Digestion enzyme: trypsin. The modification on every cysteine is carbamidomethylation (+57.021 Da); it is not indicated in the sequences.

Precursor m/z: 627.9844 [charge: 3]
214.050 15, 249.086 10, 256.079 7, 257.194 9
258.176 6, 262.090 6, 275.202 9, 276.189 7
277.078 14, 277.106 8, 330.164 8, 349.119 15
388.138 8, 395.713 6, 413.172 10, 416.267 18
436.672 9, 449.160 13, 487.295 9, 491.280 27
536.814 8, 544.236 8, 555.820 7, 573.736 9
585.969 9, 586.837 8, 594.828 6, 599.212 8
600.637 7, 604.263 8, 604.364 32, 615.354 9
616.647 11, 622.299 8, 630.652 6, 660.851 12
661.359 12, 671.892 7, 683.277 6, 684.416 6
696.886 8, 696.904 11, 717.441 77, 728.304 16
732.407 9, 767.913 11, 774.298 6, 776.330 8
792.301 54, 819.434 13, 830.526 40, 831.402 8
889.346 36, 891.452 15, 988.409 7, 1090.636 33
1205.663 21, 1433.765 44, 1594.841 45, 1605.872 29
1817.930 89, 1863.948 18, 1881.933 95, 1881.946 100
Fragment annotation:
* 275.202 = y2
* 491.280 = y4
* 604.364 = y5
* 717.441 = y6
* 830.526 = y7
* 1090.636 = y9
* 1205.663 = y10
* 660.851 = y11++
* 1433.765 = y12
* 767.913 = y13++
* 1605.872 = y14
* 277.078 = b2
* 449.160 = b4
* 792.301 = b7
* 889.346 = b8
* 257.194 = y2-H2O
* 258.176 = y2-NH3
* 536.814 = y9-H2O++
* 594.828 = y10-NH3++
* 544.236 = b5-H2O
* 728.304 = b7-CH4SO
* 774.298 = b7-H2O
* 988.409 = b9-CH4SO
* 249.086 = a2
* 622.299 = parent-NH3+++
* 1881.933 = parent
* 330.164 = int(TLD)
Call: M(+15.99)EATLDDPYILITDKK (firm)
Elemental formula: C83H136N18O29S; Monoisotopic mass: 1880.9441 Da; Mass error: -6.8 ppm; Intensity explained: 53%; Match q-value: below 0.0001; Stretches of unproven order: M1-E2, T13-D14